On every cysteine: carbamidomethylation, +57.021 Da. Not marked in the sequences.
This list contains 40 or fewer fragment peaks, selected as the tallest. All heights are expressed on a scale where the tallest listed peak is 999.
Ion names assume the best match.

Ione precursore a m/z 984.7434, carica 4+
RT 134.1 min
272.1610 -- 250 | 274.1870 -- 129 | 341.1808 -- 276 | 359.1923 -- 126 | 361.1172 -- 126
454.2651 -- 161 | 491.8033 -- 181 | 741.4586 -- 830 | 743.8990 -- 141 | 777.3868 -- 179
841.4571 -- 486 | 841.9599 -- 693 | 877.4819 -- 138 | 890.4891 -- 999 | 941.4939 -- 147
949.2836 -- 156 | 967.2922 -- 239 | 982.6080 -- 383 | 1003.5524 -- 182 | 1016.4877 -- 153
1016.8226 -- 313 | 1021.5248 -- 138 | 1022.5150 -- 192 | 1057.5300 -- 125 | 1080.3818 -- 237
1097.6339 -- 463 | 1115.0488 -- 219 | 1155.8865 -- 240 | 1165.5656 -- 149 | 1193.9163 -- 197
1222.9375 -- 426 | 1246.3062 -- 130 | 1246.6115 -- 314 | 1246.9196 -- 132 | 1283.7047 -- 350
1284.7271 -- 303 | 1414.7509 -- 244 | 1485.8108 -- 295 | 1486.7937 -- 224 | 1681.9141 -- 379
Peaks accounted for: 274.1870 y2 +VR | 741.4586 y6 | 982.6080 y9 +GAI | 491.8033 y9(2+) | 1097.6339 y10 +N(deam) | 1283.7047 y11 +W | 1414.7509 y12 +M | 1485.8108 y13 +A | 1681.9141 y15 +PV | 841.4571 y15(2+) | 941.4939 y17(2+) +EA | 1021.5248 y18(2+) +C | 1246.6115 y22(2+) | 272.1610 b3 +SLA | 359.1923 b4 +S | 1284.7271 b12 | 341.1808 b4-H2O | 454.2651 b5-H2O | 361.1172 internal ACE | 841.9599 y15(2+) isotope
Peptide matches:
  SLASLYVRPPVTCYTDACEAPVAMWN(deam)GAIPLKEVR [90%]
Chemical formula: C175H275N45O52S3; Precursor mass error: +0.6 ppm; Explained intensity: 57%; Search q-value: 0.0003; Order not shown by the fragments: S1-A3, L5-T12, Y14-A17, E19-A20, P21-V22, G27-I29, P30-E33, V34-R35

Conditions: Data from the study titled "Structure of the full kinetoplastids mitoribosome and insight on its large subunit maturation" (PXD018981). Species listed for the study: Leishmania tarentolae and Trypanosoma cruzi cruzi. Peptides were generated by digestion with trypsin. Data were collected on Q Exactive.